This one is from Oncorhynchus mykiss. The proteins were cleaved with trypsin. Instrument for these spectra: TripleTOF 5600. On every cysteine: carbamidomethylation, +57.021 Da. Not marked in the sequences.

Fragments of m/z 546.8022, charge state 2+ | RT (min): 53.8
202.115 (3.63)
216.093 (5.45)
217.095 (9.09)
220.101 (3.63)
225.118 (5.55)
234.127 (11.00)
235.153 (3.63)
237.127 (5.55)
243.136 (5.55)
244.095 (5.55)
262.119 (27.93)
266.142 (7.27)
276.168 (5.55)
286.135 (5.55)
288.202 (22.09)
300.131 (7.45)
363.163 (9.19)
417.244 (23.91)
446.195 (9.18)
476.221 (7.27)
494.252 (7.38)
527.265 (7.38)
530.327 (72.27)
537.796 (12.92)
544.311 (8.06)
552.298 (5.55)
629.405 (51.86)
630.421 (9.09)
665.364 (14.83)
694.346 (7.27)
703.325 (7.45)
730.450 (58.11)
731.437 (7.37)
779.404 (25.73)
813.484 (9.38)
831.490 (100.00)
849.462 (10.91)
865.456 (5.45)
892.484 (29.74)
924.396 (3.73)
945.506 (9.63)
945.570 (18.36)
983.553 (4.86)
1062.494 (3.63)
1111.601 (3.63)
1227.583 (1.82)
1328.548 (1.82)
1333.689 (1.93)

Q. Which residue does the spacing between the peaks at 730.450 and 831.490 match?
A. That is a gap of 101.040, so it matches threonine (T) (residue mass 101.048).

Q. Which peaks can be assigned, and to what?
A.
  288.20 y2
  417.24 y3
  530.33 y4
  629.41 y5
  730.45 y6
  831.49 y7
  262.12 b2
  363.16 b3
  813.48 y7-H2O
  446.20 b4-H2O
  234.13 a2
  537.80 parent-H2O++

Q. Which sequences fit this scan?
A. FNTTVIELR - very likely

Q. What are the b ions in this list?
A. b2 and b3.

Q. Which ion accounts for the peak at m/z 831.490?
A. Identity of m/z 831.490: y7 - the last 7 residues (TTVIELR), charge 1+.

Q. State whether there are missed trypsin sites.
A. No missed sites.